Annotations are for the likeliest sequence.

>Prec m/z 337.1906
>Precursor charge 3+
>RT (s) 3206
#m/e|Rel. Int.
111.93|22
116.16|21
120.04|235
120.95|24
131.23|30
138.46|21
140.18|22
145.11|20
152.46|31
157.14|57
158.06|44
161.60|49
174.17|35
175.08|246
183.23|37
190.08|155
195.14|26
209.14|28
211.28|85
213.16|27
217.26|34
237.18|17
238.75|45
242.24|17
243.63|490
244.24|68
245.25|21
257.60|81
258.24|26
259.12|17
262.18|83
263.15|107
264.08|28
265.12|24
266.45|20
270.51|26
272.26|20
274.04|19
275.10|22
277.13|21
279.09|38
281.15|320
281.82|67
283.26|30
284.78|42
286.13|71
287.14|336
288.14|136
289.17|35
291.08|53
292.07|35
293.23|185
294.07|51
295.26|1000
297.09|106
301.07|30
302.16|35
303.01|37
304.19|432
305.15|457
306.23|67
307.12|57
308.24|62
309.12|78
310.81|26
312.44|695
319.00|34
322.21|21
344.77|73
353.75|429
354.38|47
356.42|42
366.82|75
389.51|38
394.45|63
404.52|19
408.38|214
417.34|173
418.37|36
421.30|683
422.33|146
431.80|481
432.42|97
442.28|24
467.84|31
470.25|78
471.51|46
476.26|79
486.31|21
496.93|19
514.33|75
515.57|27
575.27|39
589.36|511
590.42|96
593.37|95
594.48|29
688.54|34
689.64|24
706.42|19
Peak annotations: 120.04: immonium F, 175.08: y1, 211.28: y3^2, 287.14: b2-17, 295.26: b4^2, 297.09: y4^2, 304.19: b2, 322.21: y2, 353.75: y5^2, 417.34: b3, 421.30: y3, 422.33: y3 13C, 431.80: y6^2, 589.36: b4, 590.42: b4 13C, 593.37: y4, 594.48: y4 13C, 706.42: y5
Putative IDs:
1. FRID(cam)VFR - highly likely
Modified residues: carbamidomethylation on D4
Precursor error: -0.5 ppm
Matched intensity: 47%
Cleavages seen: 6 of 6
Taxon: Gallus gallus
Residues the ladder does not order: none

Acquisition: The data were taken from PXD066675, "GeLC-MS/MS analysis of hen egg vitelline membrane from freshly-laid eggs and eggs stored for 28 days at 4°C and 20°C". The sample comes from Gallus gallus. The study asks how the proteome of the hen egg vitelline membrane changes during 28 days of egg storage at 4 °C and at 20 °C. Membranes from freshly laid eggs and from stored eggs were pooled (six pools of four eggs per condition) and analysed by label-free GeLC-MS/MS in technical triplicate. The sample: strain: Lohmann Tradition laying hens; material: egg vitelline membrane; time: 0 days (freshly laid); treatment: none (freshly laid). The protease used was trypsin. The instrument was LTQ Orbitrap Velos. Fragments were measured at unit resolution, so match them within 0.5 m/z.